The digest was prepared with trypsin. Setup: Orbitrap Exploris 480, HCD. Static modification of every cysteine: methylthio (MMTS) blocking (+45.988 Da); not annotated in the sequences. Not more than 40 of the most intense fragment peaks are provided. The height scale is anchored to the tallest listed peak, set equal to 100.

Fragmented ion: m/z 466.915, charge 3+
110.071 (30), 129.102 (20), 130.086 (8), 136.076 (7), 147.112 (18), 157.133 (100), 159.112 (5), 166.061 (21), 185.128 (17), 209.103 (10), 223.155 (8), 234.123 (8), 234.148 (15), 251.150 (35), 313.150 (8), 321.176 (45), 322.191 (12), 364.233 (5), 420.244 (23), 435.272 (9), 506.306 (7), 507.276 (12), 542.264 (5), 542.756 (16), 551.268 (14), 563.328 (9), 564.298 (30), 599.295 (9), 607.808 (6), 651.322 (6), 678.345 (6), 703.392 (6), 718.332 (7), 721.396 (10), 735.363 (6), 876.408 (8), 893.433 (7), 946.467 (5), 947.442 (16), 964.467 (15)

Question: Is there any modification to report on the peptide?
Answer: Nope.

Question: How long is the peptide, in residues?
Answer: The peptide has 15 residues.

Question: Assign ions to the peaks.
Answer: 147.112 = y1, 234.148 = y2, 321.176 = y3, 420.244 = y4, 507.276 = y5, 564.298 = y6, 678.345 = y7, 735.363 = y8, 893.433 = y10, 964.467 = y11, 551.268 = y12++, 607.808 = y13++, 185.128 = b2, 435.272 = b4, 506.306 = b5, 563.328 = b6, 721.396 = b8, 129.102 = y1-H2O, 130.086 = y1-NH3, 718.332 = y8-NH3, 876.408 = y10-NH3, 946.467 = y11-H2O, 947.442 = y11-NH3, 542.264 = y12-H2O++, 542.756 = y12-NH3++, 599.295 = y13-NH3++, 703.392 = b8-H2O, 157.133 = a2, 209.103 = int HA, 223.155 = int IH-CO, 251.150 = int IH, 364.233 = int IIH, 110.071 = imm. H

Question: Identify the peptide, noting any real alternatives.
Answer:
1. AIIHAGTGNGSVSSK - almost certain

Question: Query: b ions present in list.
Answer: b2, b4, b5, b6 and b8.

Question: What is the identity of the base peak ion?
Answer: That peak, m/z 157.133, is a2: the first 2 residues (AI), charge 1+, minus CO.